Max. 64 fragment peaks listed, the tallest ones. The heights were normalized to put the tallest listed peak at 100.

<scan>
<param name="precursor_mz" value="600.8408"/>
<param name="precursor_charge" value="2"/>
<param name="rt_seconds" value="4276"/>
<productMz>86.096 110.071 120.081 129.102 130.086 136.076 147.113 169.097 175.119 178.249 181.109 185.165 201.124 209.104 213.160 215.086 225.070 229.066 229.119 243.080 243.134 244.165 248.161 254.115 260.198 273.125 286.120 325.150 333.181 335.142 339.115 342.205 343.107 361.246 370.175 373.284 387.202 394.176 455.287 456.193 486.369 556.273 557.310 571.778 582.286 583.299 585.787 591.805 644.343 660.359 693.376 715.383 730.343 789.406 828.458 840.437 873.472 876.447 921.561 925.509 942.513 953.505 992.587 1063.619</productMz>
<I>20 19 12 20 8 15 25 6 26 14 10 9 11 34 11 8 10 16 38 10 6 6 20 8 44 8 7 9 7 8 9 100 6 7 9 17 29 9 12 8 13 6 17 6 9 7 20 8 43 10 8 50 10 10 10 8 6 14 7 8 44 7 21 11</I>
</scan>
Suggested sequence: HAATIGAAFITK [99%]
Modified residues: none; Precursor error: +0.7 ppm; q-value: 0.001; Precursor neutral mass: 1199.667 Da
Marked peaks:
147.11 → y1+
248.16 → y2+
361.25 → y3+
992.59 → y10+
1063.62 → y11+
209.10 → b2+
693.38 → b8+
840.44 → b9+
129.10 → y1-H2O+
130.09 → y1-NH3+
181.11 → a2+
86.10 → L/I immonium
110.07 → H immonium
120.08 → F immonium

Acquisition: Protease used: trypsin. Note that fragmentation was by HCD.